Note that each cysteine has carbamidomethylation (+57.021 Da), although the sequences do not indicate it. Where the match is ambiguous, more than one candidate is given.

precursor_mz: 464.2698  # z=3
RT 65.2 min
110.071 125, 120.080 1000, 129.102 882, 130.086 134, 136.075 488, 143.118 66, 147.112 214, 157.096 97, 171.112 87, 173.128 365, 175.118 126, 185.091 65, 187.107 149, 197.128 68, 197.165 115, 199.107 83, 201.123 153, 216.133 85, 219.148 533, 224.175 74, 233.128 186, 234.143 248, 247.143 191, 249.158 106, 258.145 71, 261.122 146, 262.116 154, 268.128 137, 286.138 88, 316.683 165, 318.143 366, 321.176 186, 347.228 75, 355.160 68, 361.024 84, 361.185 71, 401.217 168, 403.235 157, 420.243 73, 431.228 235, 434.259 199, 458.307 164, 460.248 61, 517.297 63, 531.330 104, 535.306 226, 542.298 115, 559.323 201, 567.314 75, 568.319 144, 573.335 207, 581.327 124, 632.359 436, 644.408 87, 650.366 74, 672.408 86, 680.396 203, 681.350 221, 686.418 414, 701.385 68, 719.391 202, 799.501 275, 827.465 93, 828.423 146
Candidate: KLPYGISPTSLSK
Confidence: almost certain
Mods: none
Molecular formula: C64H107N15O19
Calculated monoisotopic mass: 1389.7868 Da
Matched intensity: 43%
Cleavages seen: 8 of 12
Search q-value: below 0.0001
Protein: Peroxisomal membrane protein PEX16 (MEDL_2328, A0A8S3PVE6)
Taxon: Mytilus edulis
Peak assignments: y1-H2O (129.102) | y1-NH3 (130.086) | imm Y (136.075) | y1 (147.112) | y2-H2O (216.133) | b2-H2O (224.175) | y2 (234.143) | internal-GIS (258.145) | internal-SPT-H2O (268.128) | internal-SPT (286.138) | y6++ (316.683) | internal-PYG (318.143) | y3 (347.228) | internal-LPYG (431.228) | y4 (434.259) | y5-H2O (517.297) | a5 (531.330) | y5 (535.306) | b5-NH3 (542.298) | b5 (559.323) | y6 (632.359) | a6 (644.408) | b6 (672.408) | y7-H2O (701.385) | y7 (719.391)
Further peaks fit a co-eluting peptide: VFNFVSSK, charge 2, m/z 464.25; its peaks: b2 (247.143) | y3 (321.176) | b3 (361.185) | y4 (420.243) | y5 (567.314) | y6 (681.350) | y7 (828.423)

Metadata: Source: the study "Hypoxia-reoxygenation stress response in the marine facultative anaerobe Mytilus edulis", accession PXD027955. Sampled organism(s): Mytilus edulis. Sample details: material: digestive gland mitochondria; extract: phosphoprotein enrichment; treatment: normoxic control. The enzyme used for digestion was trypsin. The spectra were recorded on Q Exactive.